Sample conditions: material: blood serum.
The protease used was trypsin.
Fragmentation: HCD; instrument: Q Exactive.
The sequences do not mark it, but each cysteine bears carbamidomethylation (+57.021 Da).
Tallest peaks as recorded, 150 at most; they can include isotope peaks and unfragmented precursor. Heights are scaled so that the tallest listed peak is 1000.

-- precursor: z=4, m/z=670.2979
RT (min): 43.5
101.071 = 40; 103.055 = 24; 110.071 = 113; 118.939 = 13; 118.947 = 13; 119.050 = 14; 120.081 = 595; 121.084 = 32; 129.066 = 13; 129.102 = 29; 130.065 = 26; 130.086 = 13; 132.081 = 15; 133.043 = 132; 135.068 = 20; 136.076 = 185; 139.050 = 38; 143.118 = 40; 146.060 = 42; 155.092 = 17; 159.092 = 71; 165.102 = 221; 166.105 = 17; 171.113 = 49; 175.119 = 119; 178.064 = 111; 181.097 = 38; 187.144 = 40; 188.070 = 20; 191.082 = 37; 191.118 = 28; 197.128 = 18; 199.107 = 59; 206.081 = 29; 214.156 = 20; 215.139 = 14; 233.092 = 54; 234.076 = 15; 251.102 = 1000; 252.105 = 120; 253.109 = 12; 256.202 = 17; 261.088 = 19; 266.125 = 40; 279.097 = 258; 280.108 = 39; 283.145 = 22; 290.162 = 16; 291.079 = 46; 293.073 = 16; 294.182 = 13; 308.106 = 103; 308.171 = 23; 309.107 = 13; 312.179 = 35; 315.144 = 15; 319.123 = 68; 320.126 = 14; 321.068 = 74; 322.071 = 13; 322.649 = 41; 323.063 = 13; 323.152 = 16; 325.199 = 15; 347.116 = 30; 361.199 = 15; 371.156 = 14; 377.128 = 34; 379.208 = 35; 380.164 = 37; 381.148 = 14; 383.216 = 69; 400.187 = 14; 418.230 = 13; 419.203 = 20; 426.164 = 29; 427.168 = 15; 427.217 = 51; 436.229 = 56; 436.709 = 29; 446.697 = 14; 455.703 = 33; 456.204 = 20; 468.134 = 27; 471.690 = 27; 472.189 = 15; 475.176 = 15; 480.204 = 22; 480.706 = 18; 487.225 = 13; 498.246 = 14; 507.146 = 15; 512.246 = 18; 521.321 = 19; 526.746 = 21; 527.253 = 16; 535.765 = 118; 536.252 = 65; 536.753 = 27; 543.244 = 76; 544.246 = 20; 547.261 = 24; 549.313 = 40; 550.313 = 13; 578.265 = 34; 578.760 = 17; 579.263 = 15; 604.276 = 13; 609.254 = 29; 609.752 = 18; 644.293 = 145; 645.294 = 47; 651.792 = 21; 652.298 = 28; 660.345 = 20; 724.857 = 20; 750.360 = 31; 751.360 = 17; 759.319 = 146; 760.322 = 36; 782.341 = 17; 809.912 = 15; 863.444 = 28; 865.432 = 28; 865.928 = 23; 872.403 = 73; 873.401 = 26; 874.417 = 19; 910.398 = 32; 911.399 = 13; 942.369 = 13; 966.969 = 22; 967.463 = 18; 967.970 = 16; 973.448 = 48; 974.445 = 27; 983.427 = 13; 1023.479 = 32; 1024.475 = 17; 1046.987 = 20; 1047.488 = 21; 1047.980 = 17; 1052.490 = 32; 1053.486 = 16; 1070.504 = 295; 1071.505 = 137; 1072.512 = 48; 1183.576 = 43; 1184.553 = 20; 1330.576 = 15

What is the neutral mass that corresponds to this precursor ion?
2677.162 Da, obtained as 4 × (m/z − 1.00728).

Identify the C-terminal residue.
R (arginine).

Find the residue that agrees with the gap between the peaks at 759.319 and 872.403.
The peaks are 113.084 apart, matching leucine or isoleucine (L/I) with residue mass 113.084.

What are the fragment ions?
imm(Q) = 101.071, imm(H) = 110.071, imm(F) = 120.081, imm(F) isotope = 121.084, imm(C(cam)) = 133.043, imm(Y) = 136.076, int GL-CO = 143.118, imm(W) = 159.092, int GL = 171.113, y1+ = 175.119, int PT-H2O = 181.097, int TL-CO = 187.144, int TL-H2O = 197.128, int PT = 199.107, int TL = 215.139, a2+ = 251.102, a2+ isotope = 252.105, a2+ 2nd isotope = 253.109, b2-H2O+ = 261.088, int HQ = 266.125, b2+ = 279.097, int CC-CO = 293.073, int FC = 308.106, int GLH = 308.171, int FC isotope = 309.107, y2+ = 312.179, int WQ = 315.144, int CW-CO = 319.123, int CW-CO isotope = 320.126, int CC = 321.068, int CC isotope = 322.071, y5++ = 322.649, y5++ isotope = 323.152, int CW = 347.116, y6-H2O++ = 371.156, int LHQ = 379.208, y6++ = 380.164, y3+ = 383.216, b3+ = 426.164, b3+ isotope = 427.168, int PTLD = 427.217, int QGLH = 436.229, y7++ = 436.709, int FCC = 468.134, int CWQ = 475.176, y8++ = 487.225, int CCW = 507.146, y9-H2O++ = 526.746, y9++ = 535.765, y4+ = 543.244, y4+ isotope = 544.246, y5+ = 644.293, y5+ isotope = 645.294, y12++ = 724.857, y6+ = 759.319, y6+ isotope = 760.322, y14++ = 809.912, y15-NH3++ = 865.432, y15-NH3++ isotope = 865.928, y7+ = 872.403, y7+ isotope = 873.401, y16++ = 966.969, y16++ isotope = 967.463, y16++ 2nd isotope = 967.970, y8+ = 973.448, y8+ isotope = 974.445, y17++ = 1046.987, y17++ isotope = 1047.488, y9-H2O+ = 1052.490, y9-H2O+ isotope = 1053.486, y9+ = 1070.504, y9+ isotope = 1071.505, y9+ 2nd isotope = 1072.512, y10+ = 1183.576

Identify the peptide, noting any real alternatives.
1. DYFCCWQGLHQIPTLDTCAHR - 0.99

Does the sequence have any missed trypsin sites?
Missed sites: 0.

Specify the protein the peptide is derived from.
Complement C5 isoform X1 (c5, A0A1S3PRG9), residues 698 to 718.

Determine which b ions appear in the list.
b2 and b3.